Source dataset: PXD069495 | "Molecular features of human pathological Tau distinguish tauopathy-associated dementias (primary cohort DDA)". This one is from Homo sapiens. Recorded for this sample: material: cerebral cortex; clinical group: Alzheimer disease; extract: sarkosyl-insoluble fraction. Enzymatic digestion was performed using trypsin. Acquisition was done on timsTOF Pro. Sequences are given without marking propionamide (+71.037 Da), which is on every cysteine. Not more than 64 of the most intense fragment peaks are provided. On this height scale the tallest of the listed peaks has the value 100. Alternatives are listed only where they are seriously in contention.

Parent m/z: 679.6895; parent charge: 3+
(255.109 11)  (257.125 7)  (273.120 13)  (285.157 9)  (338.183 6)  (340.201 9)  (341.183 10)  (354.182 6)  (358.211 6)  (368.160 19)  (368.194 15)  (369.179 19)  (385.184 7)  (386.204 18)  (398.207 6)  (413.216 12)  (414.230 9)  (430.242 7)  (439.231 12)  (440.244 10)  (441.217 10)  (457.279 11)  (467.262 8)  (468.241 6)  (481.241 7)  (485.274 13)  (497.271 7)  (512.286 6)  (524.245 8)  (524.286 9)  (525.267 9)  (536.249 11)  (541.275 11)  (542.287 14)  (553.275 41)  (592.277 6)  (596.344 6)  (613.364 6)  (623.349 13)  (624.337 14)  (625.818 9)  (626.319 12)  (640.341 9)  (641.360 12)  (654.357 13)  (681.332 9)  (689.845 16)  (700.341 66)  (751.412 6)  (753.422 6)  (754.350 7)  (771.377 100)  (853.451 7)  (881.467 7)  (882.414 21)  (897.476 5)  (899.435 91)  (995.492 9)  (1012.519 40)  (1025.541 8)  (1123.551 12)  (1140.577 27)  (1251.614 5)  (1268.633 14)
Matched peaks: y2 (338.183), y3 (439.231), y4 (553.275), y5 (700.341), y6 (771.377), y7 (899.435), y8 (1012.519), y9 (1140.577), y10 (1268.633), b3 (273.120), b4 (386.204), b5 (485.274), b6 (542.287), b7 (641.360), b9 (897.476), b10 (1025.541), y4-NH3 (536.249), y6-NH3 (754.350), y7-NH3 (882.414), y7-H2O^2+ (441.217), y8-NH3 (995.492), y9-NH3 (1123.551), y10-NH3 (1251.614), y10-H2O^2+ (625.818), y10-NH3^2+ (626.319), y11-H2O^2+ (689.845), b3-H2O (255.109), b4-H2O (368.194), b4-NH3 (369.179), b5-H2O (467.262), b5-NH3 (468.241), b6-H2O (524.286), b6-NH3 (525.267), b7-H2O (623.349), b7-NH3 (624.337), b8-H2O (751.412), a4 (358.211), a5 (457.279), a7 (613.364), internal QQ (257.125), internal GVQ (285.157), internal QQQ (385.184), internal GVQQ (413.216)
Ranked matches: {"ANSLVGVQQQLQAFNTYR": 0.99}
Mods: none
Theoretical neutral mass: 2036.0439 Da
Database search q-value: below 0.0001
Source protein: Spectrin beta chain, non-erythrocytic 1 (SPTBN1, Q01082)
Species: Homo sapiens
Termini: one end was not made by the enzyme
Residues whose order the peaks leave open: A1-S3, Y17-R18